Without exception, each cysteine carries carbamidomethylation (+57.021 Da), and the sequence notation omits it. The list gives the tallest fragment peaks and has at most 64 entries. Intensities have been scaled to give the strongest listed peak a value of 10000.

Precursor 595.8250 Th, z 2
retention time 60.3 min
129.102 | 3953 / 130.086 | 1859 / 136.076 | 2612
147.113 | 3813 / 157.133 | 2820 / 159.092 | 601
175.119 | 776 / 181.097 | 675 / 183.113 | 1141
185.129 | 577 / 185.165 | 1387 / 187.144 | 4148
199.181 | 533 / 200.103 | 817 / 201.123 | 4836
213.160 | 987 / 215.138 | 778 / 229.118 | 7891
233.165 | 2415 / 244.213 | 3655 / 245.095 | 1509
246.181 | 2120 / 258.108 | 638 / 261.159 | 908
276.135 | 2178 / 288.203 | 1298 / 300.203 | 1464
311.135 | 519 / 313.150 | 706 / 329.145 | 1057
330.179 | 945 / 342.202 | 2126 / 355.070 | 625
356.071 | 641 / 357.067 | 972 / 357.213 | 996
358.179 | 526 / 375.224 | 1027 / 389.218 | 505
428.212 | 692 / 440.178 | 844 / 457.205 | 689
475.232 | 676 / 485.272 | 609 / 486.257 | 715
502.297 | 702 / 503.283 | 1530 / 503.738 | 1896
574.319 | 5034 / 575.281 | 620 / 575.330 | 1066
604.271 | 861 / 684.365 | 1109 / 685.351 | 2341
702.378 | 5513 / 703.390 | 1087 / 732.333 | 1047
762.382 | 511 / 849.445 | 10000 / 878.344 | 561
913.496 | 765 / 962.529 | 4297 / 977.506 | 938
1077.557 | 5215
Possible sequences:
1. IDIFQAQEVK [99%]
Mass error: +1.0 ppm
Bonds covered: 9 of 9
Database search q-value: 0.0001
Protein match: PCI domain containing protein (EHI_174890, C4LZL4)
Observed mass: 1189.635 Da
Assigned peaks: y1 +K = 147.113; y2 +V = 246.181; y3 +E = 375.224; y4 +Q = 503.283; y5 +A = 574.319; y6 +Q = 702.378; y7 +F = 849.445; y8 +I = 962.529; y9 +D = 1077.557; b2 +ID = 229.118; b3 +I = 342.202; y1-18 = 129.102; y1-17 = 130.086; y3-18 = 357.213; y4-18 = 485.272; y4-17 = 486.257; y6-18 = 684.365; y6-17 = 685.351; a2 = 201.123; int QA = 200.103; int IF-28 = 233.165; int QE = 258.108; int IF = 261.159; int FQ = 276.135; int AQE-18 = 311.135; int AQE = 329.145; int IFQ = 389.218; int AQEV = 428.212; int QAQE = 457.205; int FQAQ = 475.232

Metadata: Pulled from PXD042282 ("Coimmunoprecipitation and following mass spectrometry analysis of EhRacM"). In terms of species, the sample is from Entamoeba histolytica HM-1:IMSS. The digesting enzyme was trypsin. Measurements were performed with Orbitrap Fusion Lumos as the instrument.